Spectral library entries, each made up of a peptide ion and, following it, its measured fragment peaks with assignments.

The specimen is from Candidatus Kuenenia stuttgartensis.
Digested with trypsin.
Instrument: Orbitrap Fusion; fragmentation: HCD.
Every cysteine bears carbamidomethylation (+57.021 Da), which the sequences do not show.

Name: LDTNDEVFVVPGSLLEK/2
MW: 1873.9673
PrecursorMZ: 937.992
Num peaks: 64
173.471 3
178.054 11
201.125 2 a2
210.027 7
216.099 3 int(TN)
217.083 2 int(DT)
229.120 6 b2
230.078 2 int(ND)
242.115 2 int(PGS)
245.078 2 int(DE)
247.146 2 int(VF)
258.146 2 y2-H2O
276.157 2 y2
330.168 2 b3
331.126 7 int(DTN)
337.189 3
344.147 3 int(DEV)
346.214 2 int(VFV)
355.199 5 int(PGSL)
359.122 5 int(NDE)
389.242 6 y3
440.289 3
443.144 3
446.154 4 int(DTND)
458.191 3 int(NDEV)
460.170 5 int(TNDE)
468.284 7 int(PGSLL)
502.326 3 y4
514.217 2
524.202 3
541.228 5 b5-H2O
542.212 4 b5-NH3
558.170 2
559.239 8 b5
575.197 5
589.359 2 y5
597.327 9 int(PGSLLE)
615.337 3
643.258 3
646.381 3 y6
653.243 3
656.256 3
670.271 4 b6-H2O
671.252 4 b6-NH3
674.266 4
688.281 4 b6
696.395 2
725.423 5 y7-H2O
742.329 3
743.434 100 y7
752.312 2
769.340 3 b7-H2O
770.322 3 b7-NH3
787.350 4 b7
821.336 2
824.493 2 y8-H2O
842.503 34 y8
934.420 3 b8
941.572 16 y9
1033.489 2 b9
1088.641 38 y10
1187.710 12 y11
1316.753 4 y12
1431.779 2 y13
Match confidence: 0.99

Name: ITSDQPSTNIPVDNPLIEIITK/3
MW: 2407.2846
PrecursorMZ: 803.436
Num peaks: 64
123.250 6
123.253 5
130.833 5
130.836 5
139.137 5
139.221 5
148.258 5
158.403 5
160.044 7
169.134 21
169.475 5
169.513 5
173.473 11
176.021 20
178.054 86
180.050 5
181.737 5
187.145 8 a2
197.130 12 b2-H2O
210.026 100
212.022 15
215.140 11 b2
228.048 5
248.162 14 y2
262.058 7
294.030 5
296.046 6
312.157 20 int(PVD)
331.127 5 int(SDQ)
361.246 8 y3
382.174 5
398.205 5
400.185 16 int(PSTN)
426.200 17 int(PVDN)
432.175 8 int(TSDQ)
453.273 7 int(PLIE)
463.802 13 y8^2+
474.331 9 y4
485.274 8
513.269 24 int(PSTNI)
545.259 20 b5
566.358 8 int(PLIEI)
603.374 15 y5
636.338 6 int(PVDNPL)
676.399 36 y12^2+
716.459 17 y6
749.423 6
829.544 10 y7
878.467 10
908.416 6
909.399 5
926.426 10 b9-H2O
926.597 43 y8
927.411 7 b9-NH3
944.437 30 b9
991.549 10
1039.510 6 b10-H2O
1040.641 15 y9
1057.521 22 b10
1104.634 5
1155.667 26 y10
1254.736 7 y11
1334.764 6 y12-NH3
1351.790 57 y12
Match confidence: 0.99

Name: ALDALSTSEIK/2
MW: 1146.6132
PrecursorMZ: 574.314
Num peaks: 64
129.103 5 y1-H2O
130.087 3 y1-NH3
143.119 3
147.114 8 y1
157.134 94 a2
159.077 5 int(DA-CO)
178.054 7
185.130 38 b2
185.166 2
187.072 4 int(DA)
197.130 3
201.125 4 int(LS)
210.027 5
215.140 3
217.083 3 int(SE)
218.151 4
229.120 7 int(LD)
245.078 2
246.128 4
258.110 3
260.198 12 y2
300.157 56 b3
318.131 2 int(TSE)
328.152 3
343.199 6 a4
368.220 3
369.179 2
371.195 20 b4
371.231 4 y3-H2O
378.183 5
387.153 5
387.190 3 int(DALS)
389.241 4 y3
405.164 7 int(STSE)
438.274 2
439.257 3
456.284 4
465.215 20
468.248 7
470.227 3
476.274 10 y4
482.227 2
490.253 2
500.238 3
518.248 5
577.322 15 y5
578.300 25
581.332 4
646.345 3 y6-H2O
664.355 73 y6
668.292 4
677.369 10
686.303 5
695.376 4
704.314 4
747.420 3
759.430 3 y7-H2O
777.439 44 y7
810.404 11
848.477 35 y8
875.478 3
939.447 11
945.494 8 y9-H2O
963.505 100 y9
Match confidence: 0.99